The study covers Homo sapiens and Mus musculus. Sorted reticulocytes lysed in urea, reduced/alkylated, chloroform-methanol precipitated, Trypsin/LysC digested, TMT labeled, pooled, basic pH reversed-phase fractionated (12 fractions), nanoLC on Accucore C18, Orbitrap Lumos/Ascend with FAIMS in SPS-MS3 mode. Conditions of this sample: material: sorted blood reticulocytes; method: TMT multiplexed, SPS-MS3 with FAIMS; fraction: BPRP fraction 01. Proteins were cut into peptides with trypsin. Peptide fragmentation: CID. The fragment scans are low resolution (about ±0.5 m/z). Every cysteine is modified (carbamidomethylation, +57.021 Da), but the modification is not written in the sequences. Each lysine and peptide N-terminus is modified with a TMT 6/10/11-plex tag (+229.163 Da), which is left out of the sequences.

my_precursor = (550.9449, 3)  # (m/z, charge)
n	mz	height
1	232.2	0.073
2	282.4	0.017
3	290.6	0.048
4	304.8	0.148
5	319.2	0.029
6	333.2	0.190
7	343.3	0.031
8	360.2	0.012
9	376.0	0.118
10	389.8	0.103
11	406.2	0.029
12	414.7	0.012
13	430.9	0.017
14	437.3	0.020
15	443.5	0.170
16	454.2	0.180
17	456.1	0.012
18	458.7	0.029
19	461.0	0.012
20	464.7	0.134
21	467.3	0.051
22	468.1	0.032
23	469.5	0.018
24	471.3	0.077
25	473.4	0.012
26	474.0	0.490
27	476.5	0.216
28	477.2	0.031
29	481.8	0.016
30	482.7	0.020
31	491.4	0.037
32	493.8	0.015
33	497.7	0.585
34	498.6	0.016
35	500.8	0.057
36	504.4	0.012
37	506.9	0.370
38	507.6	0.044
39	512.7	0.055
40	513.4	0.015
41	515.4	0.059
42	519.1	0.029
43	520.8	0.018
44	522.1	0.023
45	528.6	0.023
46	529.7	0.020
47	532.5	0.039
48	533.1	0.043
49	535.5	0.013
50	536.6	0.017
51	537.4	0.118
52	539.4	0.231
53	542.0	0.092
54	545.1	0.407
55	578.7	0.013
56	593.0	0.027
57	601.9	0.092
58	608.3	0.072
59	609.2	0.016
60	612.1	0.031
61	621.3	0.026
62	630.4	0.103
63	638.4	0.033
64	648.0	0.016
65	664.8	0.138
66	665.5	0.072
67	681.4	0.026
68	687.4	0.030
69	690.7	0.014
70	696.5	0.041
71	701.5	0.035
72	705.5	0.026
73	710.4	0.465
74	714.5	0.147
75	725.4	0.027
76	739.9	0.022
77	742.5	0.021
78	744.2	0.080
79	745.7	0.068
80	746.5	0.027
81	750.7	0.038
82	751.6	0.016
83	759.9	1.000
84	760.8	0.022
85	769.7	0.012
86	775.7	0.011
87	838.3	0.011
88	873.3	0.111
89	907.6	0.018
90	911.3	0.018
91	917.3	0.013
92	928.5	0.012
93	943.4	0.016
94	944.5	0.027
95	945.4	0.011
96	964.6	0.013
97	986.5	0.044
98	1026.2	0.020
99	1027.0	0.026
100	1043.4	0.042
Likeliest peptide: LQHGLEGHTGCVN, very high, 99%
Molecular formula: C66[13C]4H112N21[15N]O22S; Calculated monoisotopic mass: 1649.8147 Da; Intensity explained: 53%; Bonds covered: 11 of 12; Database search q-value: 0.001; Precursor neutral mass: 1649.813 Da; Cleavage: one end was not made by the enzyme; Stretches of unproven order: H8-T9
Peak annotations: 232.2 y2 | 304.8 b3 2+ | 333.2 b4 2+ | 343.3 b1 | 389.8 b5 2+ | 454.2 b6 2+ or b2-NH3 | 471.3 b2 | 474.0 b11 3+ or b7-H2O 2+ | 506.9 b12 3+ | 533.1 y5-NH3 | 545.1 precursor-H2O 3+ | 601.9 b9 2+ | 608.3 b3 | 609.2 b3 iso1 | 630.4 b10 2+ | 687.4 y6 | 710.4 b11 2+ | 744.2 y7 | 759.9 b12 2+ | 873.3 y8 | 986.5 y9 | 1043.4 y10